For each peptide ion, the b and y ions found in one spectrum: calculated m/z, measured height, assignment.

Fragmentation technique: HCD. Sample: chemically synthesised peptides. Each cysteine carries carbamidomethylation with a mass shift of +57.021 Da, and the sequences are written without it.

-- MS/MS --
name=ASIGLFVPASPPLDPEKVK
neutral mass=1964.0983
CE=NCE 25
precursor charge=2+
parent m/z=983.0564
329.1819 | 40 <b4>
442.2660 | 50 <b5>
589.3344 | 80 <b6>
600.3715 | 240 <y5>
639.3586 | 70 <y12(2+)>
688.4028 | 110 <b7>
688.8928 | 30 <y13(2+)>
715.3985 | 20 <y6>
762.4271 | 20 <y14(2+)>
818.9691 | 20 <y15(2+)>
847.4798 | 30 <y16(2+)>
904.0219 | 20 <y17(2+)>
925.5353 | 20 <y8>
943.5247 | 40 <b10>
1022.5881 | 190 <y9>
1109.6201 | 50 <y10>
1180.6572 | 30 <y11>
1277.7100 | 999 <y12>
1365.7413 | 20 <b14>
1376.7784 | 110 <y13>
1523.8468 | 70 <y14>

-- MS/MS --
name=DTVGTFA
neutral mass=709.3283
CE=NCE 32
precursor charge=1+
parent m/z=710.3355
217.0819 | 480 <b2>
237.1234 | 999 <y2>
316.1503 | 190 <b3>
338.1711 | 70 <y3>
373.1718 | 410 <b4>
395.1925 | 80 <y4>
474.2195 | 250 <b5>

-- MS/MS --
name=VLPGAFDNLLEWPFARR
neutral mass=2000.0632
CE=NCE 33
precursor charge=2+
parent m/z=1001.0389
175.1190 | 180 <y1>
213.1598 | 80 <b2>
438.2711 | 10 <b5>
537.7958 | 10 <y8(2+)>
594.3378 | 20 <y9(2+)>
646.3784 | 80 <y5>
651.3593 | 839 <y10(2+)>
700.3665 | 30 <b7>
708.8727 | 30 <y11(2+)>
782.4070 | 20 <y12(2+)>
817.9255 | 30 <y13(2+)>
832.4576 | 170 <y6>
846.4363 | 20 <y14(2+)>
894.9626 | 999 <y15(2+)>
927.4935 | 30 <b9>
951.5047 | 90 <y16(2+)>
961.5002 | 30 <y7>
1074.5844 | 30 <y8>
1169.6201 | 20 <b11>
1301.7113 | 40 <y10>
1416.7383 | 20 <y11>
1826.9589 | 20 <b16>

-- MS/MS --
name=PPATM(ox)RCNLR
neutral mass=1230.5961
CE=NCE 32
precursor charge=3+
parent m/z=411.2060
175.1190 | 333 <y1>
483.7340 | 111 <y7(2+)>
519.2526 | 333 <y8(2+)>
562.2766 | 111 <y4>
567.7790 | 999 <y9(2+)>

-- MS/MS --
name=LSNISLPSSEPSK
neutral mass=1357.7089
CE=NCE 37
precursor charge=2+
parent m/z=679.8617
147.1128 | 60 <y1>
201.1234 | 100 <b2>
234.1448 | 80 <y2>
315.1663 | 280 <b3>
331.1976 | 789 <y3>
366.1821 | 40 <y7(2+)>
428.2504 | 30 <b4>
460.2402 | 40 <y4>
515.2824 | 30 <b5>
547.2722 | 90 <y5>
628.3665 | 10 <b6>
634.3043 | 70 <y6>
731.3570 | 999 <y7>
844.4411 | 170 <y8>
931.4731 | 390 <y9>
1044.5571 | 50 <y10>
1158.6001 | 30 <y11>
1245.6321 | 20 <y12>

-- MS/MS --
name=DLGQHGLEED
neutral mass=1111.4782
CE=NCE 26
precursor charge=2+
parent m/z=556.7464
134.0448 | 490 <y1>
229.1183 | 360 <b2>
263.0874 | 220 <y2>
286.1397 | 30 <b3>
361.1850 | 20 <b7(2+)>
392.1300 | 70 <y3>
414.1983 | 10 <b4>
425.7063 | 130 <b8(2+)>
442.6909 | 60 <y8(2+)>
490.2276 | 160 <b9(2+)>
499.2329 | 30 <y9(2+)>
551.2573 | 100 <b5>
608.2787 | 110 <b6>
699.2944 | 90 <y6>
721.3628 | 480 <b7>
827.3530 | 10 <y7>
850.4053 | 999 <b8>
884.3745 | 709 <y8>
979.4479 | 320 <b9>

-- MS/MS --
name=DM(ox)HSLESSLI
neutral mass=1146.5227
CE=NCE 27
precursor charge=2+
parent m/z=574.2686
132.1019 | 999 <y1>
245.1860 | 637 <y2>
332.2180 | 29 <y3>
365.1472 | 101 <b6(2+)>
400.1285 | 58 <b3>
408.6633 | 87 <b7(2+)>
419.2500 | 58 <y4>
452.1793 | 420 <b8(2+)>
487.1606 | 87 <b4>
508.7213 | 246 <b9(2+)>
548.2926 | 14 <y5>
600.2446 | 174 <b5>
729.2872 | 478 <b6>
816.3193 | 217 <b7>
903.3513 | 898 <b8>
1016.4354 | 376 <b9>

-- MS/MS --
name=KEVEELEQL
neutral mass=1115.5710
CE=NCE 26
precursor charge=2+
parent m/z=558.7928
132.1019 | 280 <y1>
260.1605 | 230 <y2>
308.1529 | 40 <b5(2+)>
357.2133 | 120 <b3>
364.6949 | 50 <b6(2+)>
389.2031 | 50 <y3>
429.2162 | 200 <b7(2+)>
486.2558 | 140 <b4>
493.2455 | 60 <b8(2+)>
502.2871 | 40 <y4>
615.2985 | 400 <b5>
631.3297 | 20 <y5>
728.3825 | 819 <b6>
857.4251 | 999 <b7>
985.4836 | 559 <b8>

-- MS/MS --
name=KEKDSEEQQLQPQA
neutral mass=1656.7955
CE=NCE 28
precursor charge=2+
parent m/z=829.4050
218.1135 | 50 <y2>
315.1663 | 999 <y3>
443.2249 | 40 <y4>
501.2667 | 10 <b4>
551.7542 | 10 <b9(2+)>
608.2962 | 20 <b10(2+)>
672.3255 | 70 <b11(2+)>
717.3414 | 20 <b6>
720.8519 | 20 <b12(2+)>
784.8812 | 50 <b13(2+)>
846.3840 | 20 <b7>
974.4425 | 20 <b8>
1102.5011 | 20 <b9>
1215.5852 | 50 <b10>
1343.6438 | 70 <b11>